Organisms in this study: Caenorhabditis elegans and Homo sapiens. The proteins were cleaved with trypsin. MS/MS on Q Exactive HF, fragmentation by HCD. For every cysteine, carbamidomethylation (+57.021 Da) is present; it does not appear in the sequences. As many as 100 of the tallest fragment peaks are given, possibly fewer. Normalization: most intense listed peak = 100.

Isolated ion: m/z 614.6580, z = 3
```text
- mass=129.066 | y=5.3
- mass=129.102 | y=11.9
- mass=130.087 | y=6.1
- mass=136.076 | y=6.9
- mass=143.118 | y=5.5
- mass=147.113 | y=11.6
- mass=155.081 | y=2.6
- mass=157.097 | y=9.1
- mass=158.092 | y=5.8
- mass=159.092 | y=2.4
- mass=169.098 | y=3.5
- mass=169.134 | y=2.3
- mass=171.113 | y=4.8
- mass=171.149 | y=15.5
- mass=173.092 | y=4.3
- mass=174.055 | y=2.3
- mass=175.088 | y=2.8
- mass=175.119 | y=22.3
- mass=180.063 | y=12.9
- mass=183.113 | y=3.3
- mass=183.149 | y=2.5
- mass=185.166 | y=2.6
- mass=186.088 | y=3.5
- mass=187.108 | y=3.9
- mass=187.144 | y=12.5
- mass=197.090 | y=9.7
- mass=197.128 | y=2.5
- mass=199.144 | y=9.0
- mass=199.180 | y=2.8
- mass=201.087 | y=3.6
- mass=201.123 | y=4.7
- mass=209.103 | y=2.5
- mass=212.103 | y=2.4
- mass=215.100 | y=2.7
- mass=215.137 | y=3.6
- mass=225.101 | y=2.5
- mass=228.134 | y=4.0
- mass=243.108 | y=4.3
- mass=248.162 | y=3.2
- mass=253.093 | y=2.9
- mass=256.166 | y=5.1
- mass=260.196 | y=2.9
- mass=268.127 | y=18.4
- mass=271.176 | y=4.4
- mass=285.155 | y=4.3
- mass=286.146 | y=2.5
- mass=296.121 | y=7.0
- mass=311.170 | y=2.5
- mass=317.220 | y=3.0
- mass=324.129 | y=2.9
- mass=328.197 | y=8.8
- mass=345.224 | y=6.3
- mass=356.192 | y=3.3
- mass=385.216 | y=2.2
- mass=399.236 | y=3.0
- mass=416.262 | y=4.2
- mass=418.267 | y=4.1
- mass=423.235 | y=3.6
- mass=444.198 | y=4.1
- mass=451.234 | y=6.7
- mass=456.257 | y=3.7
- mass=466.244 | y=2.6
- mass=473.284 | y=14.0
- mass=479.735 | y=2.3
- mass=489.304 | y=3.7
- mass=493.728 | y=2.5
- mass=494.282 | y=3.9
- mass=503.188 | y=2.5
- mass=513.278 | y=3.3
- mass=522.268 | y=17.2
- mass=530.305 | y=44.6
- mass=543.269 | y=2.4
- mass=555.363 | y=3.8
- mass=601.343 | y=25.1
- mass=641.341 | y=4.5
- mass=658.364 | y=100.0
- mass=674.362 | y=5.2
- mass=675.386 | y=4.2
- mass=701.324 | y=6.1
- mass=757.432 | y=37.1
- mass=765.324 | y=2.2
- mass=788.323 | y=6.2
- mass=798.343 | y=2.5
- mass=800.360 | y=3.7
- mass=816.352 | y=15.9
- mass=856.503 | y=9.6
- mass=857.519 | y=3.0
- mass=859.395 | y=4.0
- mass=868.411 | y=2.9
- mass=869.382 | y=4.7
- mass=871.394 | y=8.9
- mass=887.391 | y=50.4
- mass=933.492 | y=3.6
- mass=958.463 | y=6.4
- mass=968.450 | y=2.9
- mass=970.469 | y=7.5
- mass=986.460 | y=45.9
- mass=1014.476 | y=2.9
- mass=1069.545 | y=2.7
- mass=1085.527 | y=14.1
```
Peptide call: none found